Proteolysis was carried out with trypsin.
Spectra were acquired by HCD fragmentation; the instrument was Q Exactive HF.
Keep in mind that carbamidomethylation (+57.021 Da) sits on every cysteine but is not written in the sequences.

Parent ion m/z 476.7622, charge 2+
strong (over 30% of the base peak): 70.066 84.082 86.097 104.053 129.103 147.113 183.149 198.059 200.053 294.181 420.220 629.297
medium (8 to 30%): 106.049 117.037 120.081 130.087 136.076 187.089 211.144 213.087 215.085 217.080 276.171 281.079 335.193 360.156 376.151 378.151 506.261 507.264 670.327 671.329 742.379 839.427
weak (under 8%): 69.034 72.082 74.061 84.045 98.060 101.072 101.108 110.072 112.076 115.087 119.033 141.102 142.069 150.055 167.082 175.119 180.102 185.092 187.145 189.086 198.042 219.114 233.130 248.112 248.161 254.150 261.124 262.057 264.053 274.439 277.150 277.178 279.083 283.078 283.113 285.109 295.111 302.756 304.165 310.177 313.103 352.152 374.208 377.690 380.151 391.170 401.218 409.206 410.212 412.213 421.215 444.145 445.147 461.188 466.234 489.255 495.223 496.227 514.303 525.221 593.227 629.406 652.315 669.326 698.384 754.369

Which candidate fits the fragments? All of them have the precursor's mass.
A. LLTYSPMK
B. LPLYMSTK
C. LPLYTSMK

Result: B, LPLYMSTK. The b and y ion matches total 3 for A, 9 for B and 7 for C.

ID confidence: 99%
Peak annotations: 70.066 (imm P), 74.061 (imm T), 84.082 (imm K-NH3), 86.097 (imm L/I), 101.108 (imm K), 104.053 (imm M), 129.103 (y1-H2O+), 130.087 (y1-NH3+), 136.076 (imm Y), 147.113 (y1+), 183.149 (a2+), 189.086 (internal-ST), 211.144 (b2+), 248.161 (y2+), 295.111 (internal-YM), 335.193 (y3+), 374.208 (internal-PLY), 420.220 (y7++), 466.234 (y4+), 629.297 (y5+), 742.379 (y6+), 839.427 (y7+)